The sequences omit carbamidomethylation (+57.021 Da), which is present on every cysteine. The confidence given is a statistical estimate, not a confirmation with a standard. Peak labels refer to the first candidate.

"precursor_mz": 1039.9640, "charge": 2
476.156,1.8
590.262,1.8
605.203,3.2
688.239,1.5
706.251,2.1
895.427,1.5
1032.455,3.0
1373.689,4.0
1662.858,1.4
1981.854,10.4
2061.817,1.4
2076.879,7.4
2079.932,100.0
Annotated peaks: 1373.689 [y12], 895.427 [y15++], 476.156 [b3], 605.203 [b4], 706.251 [b5], 688.239 [b5-H2O]
Candidate: CEWETPEGCEQVLTGKR
Chance of being right: 90%
PTMs: only the fixed ones; Calculated monoisotopic mass: 2077.9197 Da; Precursor error: -3.0 ppm; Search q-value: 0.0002; Organism: Homo sapiens; Observed mass: 2077.913 Da; Residues whose order the peaks leave open: C1-E2, P6-R17

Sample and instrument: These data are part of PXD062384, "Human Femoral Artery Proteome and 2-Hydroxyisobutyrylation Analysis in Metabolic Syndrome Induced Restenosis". The sample derives from Homo sapiens. Protease: trypsin. The peptides were measured on timsTOF Pro. Fragments with a clear isotope pattern were recalculated as singly charged ions.